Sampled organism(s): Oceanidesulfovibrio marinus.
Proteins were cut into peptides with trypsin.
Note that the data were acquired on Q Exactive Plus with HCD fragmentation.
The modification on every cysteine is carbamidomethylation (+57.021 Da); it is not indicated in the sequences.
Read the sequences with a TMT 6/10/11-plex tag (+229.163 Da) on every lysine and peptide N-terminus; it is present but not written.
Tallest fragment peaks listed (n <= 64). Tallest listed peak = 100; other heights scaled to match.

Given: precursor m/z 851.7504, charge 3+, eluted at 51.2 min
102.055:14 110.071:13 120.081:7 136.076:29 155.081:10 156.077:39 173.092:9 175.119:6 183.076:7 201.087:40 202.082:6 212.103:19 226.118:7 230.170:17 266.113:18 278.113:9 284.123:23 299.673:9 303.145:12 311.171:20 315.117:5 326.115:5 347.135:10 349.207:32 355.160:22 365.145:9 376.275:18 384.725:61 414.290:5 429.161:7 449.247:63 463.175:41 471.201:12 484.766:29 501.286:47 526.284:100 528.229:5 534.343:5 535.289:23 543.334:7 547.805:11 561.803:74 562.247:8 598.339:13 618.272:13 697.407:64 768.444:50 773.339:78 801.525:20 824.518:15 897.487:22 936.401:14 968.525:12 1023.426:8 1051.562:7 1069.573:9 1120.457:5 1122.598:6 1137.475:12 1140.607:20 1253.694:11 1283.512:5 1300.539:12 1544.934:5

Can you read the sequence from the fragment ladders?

The uncharged mass of the precursor at m/z 851.7504 (3+) is 2552.229 Da.

The y ions, taken from the C-terminus, build up from water plus a proton (19.018):
y1 156.077: +137.059 = H
y2 303.145: +147.068 = F
y3 463.175: +160.030 = C(+57.02)
y4 562.247: +99.072 = V
y6 773.339: +211.092 = a gap (could be N + P, in either order)
y7 936.401: +163.062 = Y
y8 1023.426: +87.025 = S
y9 1137.475: +114.049 = N
y10 1300.539: +163.064 = Y
Last y ion to whole peptide (MH+): 1252.70 = residues not identified by this step

b series, N-terminal end first, starting from the mass of a proton (1.007):
b(n) 501.286: +500.279 = a gap (could be D + R, after taking off the terminal +229.16, in either order)
b(n) 598.339: +97.053 = P
b(n) 697.407: +99.068 = V
b(n) 768.444: +71.037 = A
b(n) 897.487: +129.043 = E
b(n) 968.525: +71.038 = A
b(n) 1069.573: +101.048 = T
b(n) 1140.607: +71.034 = A
b(n) 1253.694: +113.087 = L/I

So far the sequence reads [gap 500.279]PVAEATALYNSY[gap 211.092]VCFH, with masses in place of the unread parts. Any L could be I.

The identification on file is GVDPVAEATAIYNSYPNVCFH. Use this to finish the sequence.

500.279: [TMT6plex]-GVD, 500.280 by calculation
211.092: PN, 211.096 by calculation
The whole peptide comes to 2552.221 Da, against 2552.229 measured.

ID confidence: 0.99
Fragment matches: 102.055 -> Imm-E, 110.071 -> Imm-H, 120.081 -> Imm-F, 136.076 -> Imm-Y, 155.081 -> int AT-H2O, 156.077 -> y1, 173.092 -> int AT, 183.076 -> int AE-H2O, 201.087 -> int AE, 202.082 -> int NS, 212.103 -> int PN, 230.170 -> tag ion, 278.113 -> int YN, 303.145 -> y2, 311.171 -> int PNV, 347.135 -> int YNS-H2O, 365.145 -> int YNS, 463.175 -> y3, 471.201 -> int PNVC, 501.286 -> b3, 562.247 -> y4, 598.339 -> b4, 618.272 -> int PNVCF, 697.407 -> b5, 768.444 -> b6, 773.339 -> y6, 897.487 -> b7, 936.401 -> y7, 968.525 -> b8, 1023.426 -> y8, 1051.562 -> b9-H2O, 1069.573 -> b9, 1120.457 -> y9-NH3, 1122.598 -> b10-H2O, 1137.475 -> y9, 1140.607 -> b10, 1253.694 -> b11, 1283.512 -> y10-NH3, 1300.539 -> y10